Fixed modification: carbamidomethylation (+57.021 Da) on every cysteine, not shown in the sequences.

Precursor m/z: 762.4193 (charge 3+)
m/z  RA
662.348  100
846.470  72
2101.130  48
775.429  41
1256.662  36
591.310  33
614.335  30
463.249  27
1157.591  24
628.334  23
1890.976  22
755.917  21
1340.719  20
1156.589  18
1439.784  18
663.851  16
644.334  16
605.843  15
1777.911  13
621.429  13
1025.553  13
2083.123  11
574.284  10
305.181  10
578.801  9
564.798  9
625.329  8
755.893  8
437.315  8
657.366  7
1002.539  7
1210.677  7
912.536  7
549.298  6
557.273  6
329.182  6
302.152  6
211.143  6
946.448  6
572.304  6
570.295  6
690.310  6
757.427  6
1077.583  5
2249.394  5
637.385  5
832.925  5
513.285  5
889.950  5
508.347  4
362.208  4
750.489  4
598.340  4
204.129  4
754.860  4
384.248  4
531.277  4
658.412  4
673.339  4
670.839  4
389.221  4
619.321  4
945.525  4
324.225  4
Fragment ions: y(3) (305.181), y(4) (362.208), y(5) (463.249), y(6) (591.310), y(7) (662.348), y(8) (775.429), y(9) (846.470), y(10) (945.525), y(16)++ (832.925), y(17) (1777.911), y(18) (1890.976), y(19)++ (1002.539), y(20) (2101.130), b(5) (508.347), b(6) (621.429), b(7) (750.489), b(12) (1340.719), b(13) (1439.784), b(14)++ (755.917), y(6)-NH3 (574.284), y(7)-H2O (644.334), y(8)-H2O (757.427), y(20)-H2O (2083.123), IP internal (211.143), MVA internal (302.152), IPLL internal (437.315)
First choice: AIPLLLEKDTDMVALAQTGTGK [high, 99%]
Modified residues: none
Elemental formula: C100H173N25O33S
Error: +0.5 ppm
Matched intensity: 61%
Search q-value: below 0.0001

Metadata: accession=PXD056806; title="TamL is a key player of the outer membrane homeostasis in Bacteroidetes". The sample material stems from Flavobacterium johnsoniae. Conditions of this sample: medium: CYE medium. Digestion was done with trypsin. Data acquired on timsTOF Pro.